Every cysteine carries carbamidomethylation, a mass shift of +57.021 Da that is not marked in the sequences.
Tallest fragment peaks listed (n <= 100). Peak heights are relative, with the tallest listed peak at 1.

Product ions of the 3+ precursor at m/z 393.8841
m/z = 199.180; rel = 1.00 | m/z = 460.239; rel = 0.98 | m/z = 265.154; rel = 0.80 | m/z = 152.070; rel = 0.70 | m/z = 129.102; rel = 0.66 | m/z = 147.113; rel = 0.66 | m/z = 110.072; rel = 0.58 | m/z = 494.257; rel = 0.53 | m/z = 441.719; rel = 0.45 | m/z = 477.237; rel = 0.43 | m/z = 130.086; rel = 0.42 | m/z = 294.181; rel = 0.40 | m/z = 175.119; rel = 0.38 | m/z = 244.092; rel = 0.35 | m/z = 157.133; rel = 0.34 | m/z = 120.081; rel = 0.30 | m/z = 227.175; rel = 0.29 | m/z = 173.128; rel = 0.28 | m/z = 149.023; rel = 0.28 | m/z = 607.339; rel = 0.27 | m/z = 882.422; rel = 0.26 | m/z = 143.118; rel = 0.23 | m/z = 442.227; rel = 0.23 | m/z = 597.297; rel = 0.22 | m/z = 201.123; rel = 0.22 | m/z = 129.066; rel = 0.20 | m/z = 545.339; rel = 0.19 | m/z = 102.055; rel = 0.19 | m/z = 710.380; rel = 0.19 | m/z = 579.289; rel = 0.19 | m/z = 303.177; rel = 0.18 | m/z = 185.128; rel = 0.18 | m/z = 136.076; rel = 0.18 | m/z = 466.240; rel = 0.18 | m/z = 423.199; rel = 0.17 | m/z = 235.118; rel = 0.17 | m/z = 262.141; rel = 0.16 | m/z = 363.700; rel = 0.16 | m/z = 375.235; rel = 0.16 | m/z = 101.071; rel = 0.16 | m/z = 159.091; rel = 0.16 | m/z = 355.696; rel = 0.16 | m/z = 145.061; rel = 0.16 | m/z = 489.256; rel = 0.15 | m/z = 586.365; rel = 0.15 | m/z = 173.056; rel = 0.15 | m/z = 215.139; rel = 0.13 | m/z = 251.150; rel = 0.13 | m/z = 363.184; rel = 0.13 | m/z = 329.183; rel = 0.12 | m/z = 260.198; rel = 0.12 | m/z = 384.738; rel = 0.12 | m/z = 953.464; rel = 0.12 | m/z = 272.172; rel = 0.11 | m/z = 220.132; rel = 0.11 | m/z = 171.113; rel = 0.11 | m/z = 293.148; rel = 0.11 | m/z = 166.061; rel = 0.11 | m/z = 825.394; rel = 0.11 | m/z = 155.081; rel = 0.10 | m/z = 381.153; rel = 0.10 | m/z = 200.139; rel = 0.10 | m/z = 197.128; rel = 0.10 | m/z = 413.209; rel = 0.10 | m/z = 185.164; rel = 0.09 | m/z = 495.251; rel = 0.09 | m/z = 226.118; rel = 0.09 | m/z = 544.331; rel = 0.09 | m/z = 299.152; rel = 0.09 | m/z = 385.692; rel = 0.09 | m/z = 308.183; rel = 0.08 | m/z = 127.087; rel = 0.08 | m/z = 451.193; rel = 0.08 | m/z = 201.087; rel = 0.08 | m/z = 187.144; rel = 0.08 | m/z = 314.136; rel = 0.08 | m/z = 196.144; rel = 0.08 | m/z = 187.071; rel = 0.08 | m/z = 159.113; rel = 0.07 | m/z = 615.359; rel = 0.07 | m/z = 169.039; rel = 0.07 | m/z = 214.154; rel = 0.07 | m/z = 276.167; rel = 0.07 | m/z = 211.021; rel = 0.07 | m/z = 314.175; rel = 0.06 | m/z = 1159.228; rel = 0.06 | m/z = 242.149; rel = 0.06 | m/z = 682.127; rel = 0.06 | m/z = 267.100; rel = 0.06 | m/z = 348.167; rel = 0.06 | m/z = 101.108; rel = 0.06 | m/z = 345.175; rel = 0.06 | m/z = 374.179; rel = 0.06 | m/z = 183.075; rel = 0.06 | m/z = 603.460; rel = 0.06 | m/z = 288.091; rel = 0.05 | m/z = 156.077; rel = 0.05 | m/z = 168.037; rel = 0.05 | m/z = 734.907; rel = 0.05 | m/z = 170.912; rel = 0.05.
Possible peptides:
#1 LLAGDIHPTDK (prob. 99%)
Theoretical neutral mass: 1178.6295 Da | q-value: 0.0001 | Measured neutral mass: 1178.630 Da | Residues the ladder does not order: none
Peak assignments: 101.108 -> K immonium, 110.072 -> H immonium, 129.102 -> y1-H2O, 130.086 -> y1-NH3, 147.113 -> y1, 199.180 -> a2, 227.175 -> b2, 242.149 -> internal-LAG, 244.092 -> internal-AGD, 262.141 -> y2, 299.152 -> y5^2, 314.136 -> internal-PTD, 345.175 -> y3-H2O, 355.696 -> y6^2, 363.184 -> y3, 413.209 -> y7^2, 423.199 -> internal-GDIH, 441.719 -> y8^2, 442.227 -> y4-H2O, 451.193 -> internal-HPTD, 460.239 -> y4, 477.237 -> y9^2, 579.289 -> y5-H2O, 597.297 -> y5, 710.380 -> y6, 882.422 -> y8, 953.464 -> y9

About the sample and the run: Sample source (organism): Marchantia polymorpha. Sample details: run type: fraction series; material: thallus with rhizoids; pooled conditions: Tak-1, Tak-2, Mpfer-1, Mpmri-1; extract: strong cation exchange fractionation; fraction: SCX fraction 7. Cleavage enzyme: trypsin. Run on Q Exactive Plus, fragmented with HCD.